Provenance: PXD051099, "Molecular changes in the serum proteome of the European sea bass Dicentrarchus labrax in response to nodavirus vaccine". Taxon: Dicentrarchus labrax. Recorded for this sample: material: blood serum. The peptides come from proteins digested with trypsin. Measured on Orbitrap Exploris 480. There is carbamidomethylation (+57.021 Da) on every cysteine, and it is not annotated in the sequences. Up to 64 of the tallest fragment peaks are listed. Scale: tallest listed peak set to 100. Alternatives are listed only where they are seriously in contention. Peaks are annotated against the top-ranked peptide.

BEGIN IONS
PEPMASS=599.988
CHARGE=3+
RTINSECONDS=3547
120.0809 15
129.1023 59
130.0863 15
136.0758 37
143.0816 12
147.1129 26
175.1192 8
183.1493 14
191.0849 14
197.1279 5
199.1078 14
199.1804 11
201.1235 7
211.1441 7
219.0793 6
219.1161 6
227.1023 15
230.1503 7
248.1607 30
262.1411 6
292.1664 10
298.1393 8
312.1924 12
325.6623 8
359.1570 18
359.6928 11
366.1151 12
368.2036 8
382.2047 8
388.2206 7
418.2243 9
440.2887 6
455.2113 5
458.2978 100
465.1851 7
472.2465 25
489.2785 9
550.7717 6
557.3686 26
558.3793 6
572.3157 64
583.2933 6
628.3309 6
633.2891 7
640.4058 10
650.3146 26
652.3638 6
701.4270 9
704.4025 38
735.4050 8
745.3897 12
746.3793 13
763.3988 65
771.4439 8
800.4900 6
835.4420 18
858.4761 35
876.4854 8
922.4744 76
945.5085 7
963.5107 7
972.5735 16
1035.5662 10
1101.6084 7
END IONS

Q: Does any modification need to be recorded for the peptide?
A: Yep: oxidation on M10.

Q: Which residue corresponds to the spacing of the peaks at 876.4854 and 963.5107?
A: The spacing of 87.0253 matches serine (S), whose residue mass is 87.0320.

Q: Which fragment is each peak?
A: y1 = 147.1129; y2 = 248.1607; y4 = 458.2978; y5 = 557.3686; y6 = 704.4025; y7 = 835.4420; y7²⁺ = 418.2243; y8 = 922.4744; y9 = 1035.5662; b2 = 292.1664; b5 = 650.3146; b5²⁺ = 325.6623; b6 = 763.3988; b6²⁺ = 382.2047; b7 = 876.4854; b8 = 963.5107; y1-H2O = 129.1023; y1-NH3 = 130.0863; y2-H2O = 230.1503; y4-H2O = 440.2887; y6-CH4SO = 640.4058; y7-CH4SO = 771.4439; b5-NH3 = 633.2891; b6-H2O = 745.3897; b6-NH3 = 746.3793; b7-H2O = 858.4761; b8-H2O = 945.5085; a6 = 735.4050; internal PI-CO = 183.1493; internal SM-CO = 191.0849; internal VP = 197.1279; internal IS = 201.1235; internal PI = 211.1441; internal SM = 219.0793; internal PIT = 312.1924; internal TEQ = 359.1570; internal SMM(+15.99) = 366.1151; internal SMM(+15.99)V = 465.1851; imm Y = 136.0758

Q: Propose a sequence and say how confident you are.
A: YKTEQLISMM(+15.99)VPITK (0.98)

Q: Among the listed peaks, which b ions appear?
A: b2, b5, b6, b7 and b8.

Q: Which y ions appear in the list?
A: y1, y2, y4, y5, y6, y7, y8 and y9.

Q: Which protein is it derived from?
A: Complement C3 (LOC127354389, A0A8C4HN87), residues 501 to 515.